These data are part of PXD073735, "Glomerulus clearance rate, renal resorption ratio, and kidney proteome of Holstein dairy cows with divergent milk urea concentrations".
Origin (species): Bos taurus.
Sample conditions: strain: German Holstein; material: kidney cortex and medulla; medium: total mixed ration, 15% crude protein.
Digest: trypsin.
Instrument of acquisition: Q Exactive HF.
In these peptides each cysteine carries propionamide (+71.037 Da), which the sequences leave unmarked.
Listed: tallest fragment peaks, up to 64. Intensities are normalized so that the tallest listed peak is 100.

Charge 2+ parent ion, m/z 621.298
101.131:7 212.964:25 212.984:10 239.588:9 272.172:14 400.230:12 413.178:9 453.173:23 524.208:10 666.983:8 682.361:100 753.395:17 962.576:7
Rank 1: EGSGGTAPGQGAPR
Probability correct: 90%
Other possibilities: nothing close
Theoretical neutral mass: 1240.5796 Da; Explained intensity: 57%; Bond coverage: 4 of 13; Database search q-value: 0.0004; Stretches of unproven order: E1-T6, P8-Q10, G11-A12, P13-R14
Marked peaks:
101.131 7 n/a
212.964 25 n/a
212.984 10 n/a
239.588 9 n/a
272.172 14 y2
400.230 12 y4
413.178 9 n/a
453.173 23 n/a
524.208 10 n/a
666.983 8 n/a
682.361 100 y7
753.395 17 y8
962.576 7 n/a